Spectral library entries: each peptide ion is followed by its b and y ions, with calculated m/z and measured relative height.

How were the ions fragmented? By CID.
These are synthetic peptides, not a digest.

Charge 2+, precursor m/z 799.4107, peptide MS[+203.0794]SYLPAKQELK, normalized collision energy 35
1451.71|4 b11
1338.62|22 b10
1209.58|2 b9
1176.66|10 y10
1089.63|8 y9
1081.52|2 b8
953.43|2 b7
926.57|17 y8
813.48|100 y7
785.34|3 b5
733.89|4 y11 2+
726.36|1 b11 2+
716.43|3 y6
672.25|4 b4
669.82|3 b10 2+
645.39|3 y5
588.83|19 y10 2+
545.32|3 y9 2+
517.30|7 y4
509.19|1 b3
463.79|2 y8 2+
422.16|2 b2
407.25|1 y7 2+
389.24|2 y3
260.20|14 y2

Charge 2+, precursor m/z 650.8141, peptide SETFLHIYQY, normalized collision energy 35
1119.55|51 b9
1084.55|10 y8
991.49|38 b8
983.50|4 y7
836.43|5 y6
828.43|18 b7
723.35|9 y5
715.34|8 b6
607.30|2 y9 2+
586.29|5 y4
578.28|5 b5
560.28|100 b9 2+
542.78|18 y8 2+
496.25|3 b8 2+
473.20|8 y3
465.20|3 b4
418.72|1 y6 2+
318.13|3 b3
310.14|14 y2
217.08|4 b2

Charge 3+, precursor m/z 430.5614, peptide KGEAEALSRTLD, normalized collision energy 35
704.39|4 y6
699.37|4 b7
591.31|41 y5
586.28|34 b6
581.29|6 y11 2+
578.82|100 b11 2+
522.28|13 b10 2+
515.25|24 b5
504.28|7 y4
471.75|9 b9 2+
393.70|6 b8 2+
388.22|5 y7 2+
386.20|8 b4
352.70|15 y6 2+
350.19|15 b7 2+
348.18|2 y3
296.16|6 y5 2+
293.65|5 b6 2+
258.13|1 b5 2+
247.13|2 y2
134.04|9 y1

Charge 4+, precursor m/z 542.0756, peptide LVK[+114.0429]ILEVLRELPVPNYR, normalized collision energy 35
809.01|53 b13 2+
759.47|12 b12 2+
745.40|3 y6
710.95|100 b11 2+
654.41|20 b10 2+
628.86|1 y10 2+
549.28|59 y4
506.65|34 b12 3+
474.30|24 b11 3+
455.30|1 b3
452.23|5 y3
436.61|2 b10 3+
373.20|3 y6 2+
338.18|1 y2
275.14|34 y4 2+
169.59|1 y2 2+

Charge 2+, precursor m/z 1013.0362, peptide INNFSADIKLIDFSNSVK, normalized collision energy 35
1536.83|33 y14
1491.78|7 b13
1449.79|30 y13
1378.76|41 y12
1344.72|74 b12
1263.73|89 y11
1229.69|44 b11
1150.65|63 y10
1116.60|37 b10
1022.55|41 y9
1003.52|100 b9
956.49|33 y17 2+
939.98|15 b17 2+
909.47|48 y8
899.47|33 y16 2+
890.45|22 b16 2+
875.43|22 b8
846.93|4 b15 2+
842.45|30 y15 2+
796.38|59 y7
768.92|11 y14 2+
762.34|22 b7
746.40|11 b13 2+
725.40|7 y13 2+
681.36|93 y6
647.31|11 b6
632.37|7 y11 2+
615.35|7 b11 2+
576.28|4 b5
558.81|7 b10 2+
534.29|15 y5
489.25|11 b4
447.26|4 y4
342.18|11 b3

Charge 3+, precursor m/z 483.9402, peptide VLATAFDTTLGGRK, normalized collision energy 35
675.87|8 y13 2+
619.33|100 y12 2+
583.81|5 y11 2+
533.29|3 y10 2+
497.77|2 y9 2+
213.16|9 b2

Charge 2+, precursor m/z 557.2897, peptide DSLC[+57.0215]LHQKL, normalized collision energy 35
982.48|4 b8
911.51|4 y7
854.38|54 b7
798.43|25 y6
726.32|29 b6
638.40|16 y5
589.27|5 b5
525.31|34 y4
499.78|100 y8 2+
491.74|66 b8 2+
476.18|7 b4
456.26|27 y7 2+
427.69|5 b7 2+
399.72|14 y6 2+
388.26|11 y3
316.15|4 b3
260.20|16 y2
203.07|2 b2

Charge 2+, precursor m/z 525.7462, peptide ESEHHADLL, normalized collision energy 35
921.44|1 y8
919.39|11 b8
834.41|3 y7
806.31|22 b7
705.37|5 y6
691.28|9 b6
620.24|4 b5
568.31|4 y5
483.18|4 b4
461.22|8 y8 2+
460.20|100 b8 2+
431.25|4 y4
417.71|2 y7 2+
403.66|22 b7 2+
360.21|3 y3
353.19|7 y6 2+
245.19|13 y2
242.10|2 b4 2+
217.08|2 b2

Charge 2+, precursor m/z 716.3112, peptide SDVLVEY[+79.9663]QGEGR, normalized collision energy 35
1257.50|13 b11
1200.48|18 b10
1130.49|16 y9
1071.44|11 b9
1017.40|80 y8
1014.42|17 b8
918.34|100 y7
886.36|19 b7
789.29|46 y6
672.80|3 y11 2+
643.33|22 b6
615.28|20 y10 2+
565.75|22 y9 2+
546.26|17 y5
514.29|41 b5
509.21|4 y8 2+
459.67|2 y7 2+
418.20|22 y4
415.22|33 b4
361.18|13 y3
302.13|24 b3
232.14|8 y2

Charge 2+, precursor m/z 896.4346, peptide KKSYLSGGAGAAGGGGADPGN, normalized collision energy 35
1535.67|1 y19
1505.73|65 b18
1390.71|5 b17
1319.67|1 b16
1262.65|3 b15
1205.63|3 b14
1172.49|3 y16
1148.61|4 b13
1091.58|9 b12
1085.46|2 y15
1020.55|8 b11
949.51|2 b10
843.36|2 y11
832.39|3 y20 2+
830.41|10 b20 2+
821.45|7 b8
772.32|4 y10
764.43|3 b7
753.37|100 b18 2+
707.41|3 b6
701.28|3 y9
695.86|3 b17 2+
644.26|2 y8
620.38|4 b5
587.24|1 y7
507.29|2 b4
402.16|2 y4
287.14|15 y3

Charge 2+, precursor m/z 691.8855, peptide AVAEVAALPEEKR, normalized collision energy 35
1212.66|4 y11
1141.62|4 y10
1080.56|3 b11
1012.58|20 y9
913.51|71 y8
842.47|52 y7
771.44|40 y6
725.42|16 b8
658.35|100 y5
656.37|2 y12 2+
612.34|16 b7
606.83|30 y11 2+
571.31|8 y10 2+
561.30|1 y4
541.30|9 b6
506.79|8 y9 2+
470.26|6 b5
457.26|2 y8 2+
432.26|4 y3
371.19|12 b4
303.21|8 y2
242.15|3 b3

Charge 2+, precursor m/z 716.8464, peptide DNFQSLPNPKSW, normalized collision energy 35
1228.60|8 b11
1203.62|2 y10
1141.56|12 b10
1056.55|7 y9
928.49|21 y8
916.42|22 b8
841.46|14 y7
802.37|1 b7
728.37|100 y6
705.32|33 b6
659.33|2 y11 2+
631.32|4 y5
614.80|5 b11 2+
602.31|11 y10 2+
592.24|8 b5
517.28|63 y4
505.20|5 b4
420.22|3 y3
377.15|4 b3
292.13|9 y2
230.08|4 b2

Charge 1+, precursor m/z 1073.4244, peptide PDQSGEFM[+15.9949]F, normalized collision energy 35
976.37|5 y8
908.35|81 b8
861.34|25 y7
761.31|100 b7
733.29|45 y6
646.25|12 y5
614.24|76 b6
485.20|7 b5
460.19|15 y3
428.18|14 b4
341.15|22 b3
313.12|6 y2

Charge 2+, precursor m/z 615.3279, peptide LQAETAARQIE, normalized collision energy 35
1116.56|1 y10
1082.60|6 b10
988.51|51 y9
969.51|29 b9
917.47|12 y8
841.45|22 b8
788.43|18 y7
687.38|13 y6
685.35|9 b7
558.79|17 y10 2+
545.30|18 y4
543.28|8 b5
541.80|100 b10 2+
494.76|3 y9 2+
485.26|77 b9 2+
459.24|2 y8 2+
442.23|9 b4
421.23|2 b8 2+
394.72|3 y7 2+
389.20|5 y3
313.19|6 b3
261.14|6 y2
242.15|20 b2